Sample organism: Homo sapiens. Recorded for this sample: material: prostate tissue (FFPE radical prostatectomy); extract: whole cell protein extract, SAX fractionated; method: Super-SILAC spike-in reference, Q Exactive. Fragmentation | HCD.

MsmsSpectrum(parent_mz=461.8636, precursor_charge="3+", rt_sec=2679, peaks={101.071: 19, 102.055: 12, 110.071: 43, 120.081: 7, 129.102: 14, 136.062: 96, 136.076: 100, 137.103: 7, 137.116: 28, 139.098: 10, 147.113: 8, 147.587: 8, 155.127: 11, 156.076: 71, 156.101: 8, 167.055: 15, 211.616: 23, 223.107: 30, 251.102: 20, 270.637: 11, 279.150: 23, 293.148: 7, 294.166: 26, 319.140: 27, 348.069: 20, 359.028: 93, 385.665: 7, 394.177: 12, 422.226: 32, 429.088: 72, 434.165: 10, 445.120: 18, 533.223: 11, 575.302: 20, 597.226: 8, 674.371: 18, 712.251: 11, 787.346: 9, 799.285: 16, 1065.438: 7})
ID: RHQYSDYDYH 0.99
PTMs: none; Error: +3.6 ppm; Explained intensity: 50%; Cleavages seen: 8 of 9; Organism: Homo sapiens; Observed mass: 1382.569 Da
Peak annotations:
m/z 156.076: y1
m/z 319.140: y2
m/z 434.165: y3
m/z 597.226: y4
m/z 712.251: y5
m/z 799.285: y6
m/z 294.166: b2
m/z 147.587: b2^2
m/z 422.226: b3
m/z 211.616: b3^2
m/z 293.148: b4^2
m/z 787.346: b6
m/z 394.177: b6^2
m/z 1065.438: b8
m/z 533.223: b8^2
m/z 385.665: b6-NH3^2
m/z 223.107: int. YS-CO
m/z 251.102: int. YS
m/z 101.071: immonium Q
m/z 110.071: immonium H
m/z 136.076: immonium Y